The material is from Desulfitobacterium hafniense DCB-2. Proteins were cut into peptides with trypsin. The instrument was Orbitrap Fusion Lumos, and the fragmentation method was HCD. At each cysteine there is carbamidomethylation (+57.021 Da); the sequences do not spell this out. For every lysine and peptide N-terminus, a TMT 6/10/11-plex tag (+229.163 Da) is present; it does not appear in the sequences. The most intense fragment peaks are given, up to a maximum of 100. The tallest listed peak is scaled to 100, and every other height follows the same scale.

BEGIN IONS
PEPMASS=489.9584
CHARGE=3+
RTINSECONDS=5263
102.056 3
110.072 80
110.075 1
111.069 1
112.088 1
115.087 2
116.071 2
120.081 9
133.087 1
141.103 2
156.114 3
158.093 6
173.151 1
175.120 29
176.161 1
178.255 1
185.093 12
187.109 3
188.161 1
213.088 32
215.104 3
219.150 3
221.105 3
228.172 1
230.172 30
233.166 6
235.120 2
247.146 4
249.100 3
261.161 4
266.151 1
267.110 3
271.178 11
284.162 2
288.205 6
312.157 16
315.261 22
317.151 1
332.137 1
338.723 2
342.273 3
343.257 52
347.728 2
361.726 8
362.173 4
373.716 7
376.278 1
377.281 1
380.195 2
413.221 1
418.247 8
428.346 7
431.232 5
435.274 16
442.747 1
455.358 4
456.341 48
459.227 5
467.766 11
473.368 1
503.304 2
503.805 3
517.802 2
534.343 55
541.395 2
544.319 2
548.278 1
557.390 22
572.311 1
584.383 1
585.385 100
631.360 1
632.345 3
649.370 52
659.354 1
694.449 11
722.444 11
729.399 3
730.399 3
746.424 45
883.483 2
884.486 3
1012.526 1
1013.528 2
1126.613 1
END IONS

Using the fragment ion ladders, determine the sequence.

Precursor m/z 489.9584, charge 3+, neutral mass 1466.853 Da.

y ions, from the C-terminus, starting at water plus a proton (19.018):
y1 175.120: +156.102 = R
y2 288.205: +113.085 = L/I
y3 435.274: +147.069 = F
y4 534.343: +99.069 = V
y5 649.370: +115.027 = D
y6 746.424: +97.054 = P
y7 883.483: +137.059 = H
y8 1012.526: +129.043 = E
Intact peptide (MH+) less the final y ion: 455.33 = maybe L/I + L/I, after taking off the terminal +229.16

Series: b; read from: N-terminus; start: a proton (1.007):
b1 343.257: +342.250 = L/I with the terminal +229.16
b2 456.341: +113.084 = L/I
b3 585.385: +129.044 = E
b4 722.444: +137.059 = H

With a calculated mass of 1466.845 Da, IIEHPDVFLR is the matched peptide. Telling L from I takes more than these masses.

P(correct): 99%
Peak labels: 102.056 -> imm E; 110.072 -> imm H; 112.088 -> imm R-NH3; 120.081 -> imm F; 158.093 -> y1-NH3; 175.120 -> y1; 185.093 -> PD-CO internal; 187.109 -> DV-CO internal; 213.088 -> PD internal; 215.104 -> DV internal; 219.150 -> VF-CO internal; 230.172 -> intact tag; 233.166 -> FL-CO internal; 235.120 -> HP internal; 247.146 -> VF internal; 249.100 -> EH-H2O internal; 261.161 -> FL internal; 267.110 -> EH internal; 271.178 -> y2-NH3; 288.205 -> y2; 312.157 -> PDV internal; 315.261 -> a1; 343.257 -> b1; 361.726 -> b4++; 362.173 -> DVF internal; 373.716 -> y6++; 380.195 -> IEH internal; 418.247 -> y3-NH3; 428.346 -> a2; 435.274 -> y3; 456.341 -> b2; 459.227 -> PDVF internal; 467.766 -> b6++; 534.343 -> y4; 557.390 -> a3; 572.311 -> PDVFL internal; 585.385 -> b3; 631.360 -> y5-H2O; 632.345 -> y5-NH3; 649.370 -> y5; 694.449 -> a4; 722.444 -> b4; 729.399 -> y6-NH3; 746.424 -> y6; 883.483 -> y7; 1012.526 -> y8